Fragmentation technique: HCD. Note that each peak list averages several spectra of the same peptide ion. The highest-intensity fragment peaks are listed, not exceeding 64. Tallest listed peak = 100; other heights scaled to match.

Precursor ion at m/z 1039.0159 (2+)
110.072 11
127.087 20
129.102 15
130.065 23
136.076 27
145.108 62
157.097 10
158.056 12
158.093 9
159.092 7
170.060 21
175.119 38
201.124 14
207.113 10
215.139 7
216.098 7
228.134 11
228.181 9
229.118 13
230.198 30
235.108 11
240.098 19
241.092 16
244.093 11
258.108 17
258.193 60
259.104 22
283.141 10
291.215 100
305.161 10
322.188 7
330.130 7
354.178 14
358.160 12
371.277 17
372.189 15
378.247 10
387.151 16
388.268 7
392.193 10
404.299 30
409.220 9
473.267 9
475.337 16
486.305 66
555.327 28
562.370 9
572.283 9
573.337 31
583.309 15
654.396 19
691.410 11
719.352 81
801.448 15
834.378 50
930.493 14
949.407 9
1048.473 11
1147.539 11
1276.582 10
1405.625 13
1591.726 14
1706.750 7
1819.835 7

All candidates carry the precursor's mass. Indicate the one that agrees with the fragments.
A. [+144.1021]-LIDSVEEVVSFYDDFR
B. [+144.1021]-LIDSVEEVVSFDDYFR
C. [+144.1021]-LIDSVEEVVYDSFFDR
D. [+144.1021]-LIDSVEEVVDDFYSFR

[+144.1021]-LIDSVEEVVDDFYSFR, labeled D. Ion types: b and y; matched: 16 for A, 16 for B, 15 for C and 20 for D.

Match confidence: 0.99
Peaks accounted for: 175.119 y_1 +R, 322.188 y_2 +F, 409.220 y_3 +S, 572.283 y_4 +Y, 719.352 y_5 +F, 834.378 y_6 +D, 949.407 y_7 +D, 1048.473 y_8 +V, 1147.539 y_9 +V, 1276.582 y_10 +E, 1405.625 y_11 +E, 1591.726 y_13 +SV, 1706.750 y_14 +D, 1819.835 y_15 +I, 258.193 b_1 +[+144.1021]-L, 371.277 b_2 +I, 486.305 b_3 +D, 573.337 b_4 +S, 801.448 b_6 +VE, 930.493 b_7 +E, 158.093 y_1-NH3, 305.161 y_2-NH3, 392.193 y_3-NH3, 555.327 b_4-H2O, 654.396 b_5-H2O, 230.198 a_1, 201.124 int. ID-CO, 207.113 int. SF-CO, 229.118 int. ID, 235.108 int. SF, 330.130 int. VDD, 358.160 int. VEE, 136.076 immonium Y, 145.108 intact tag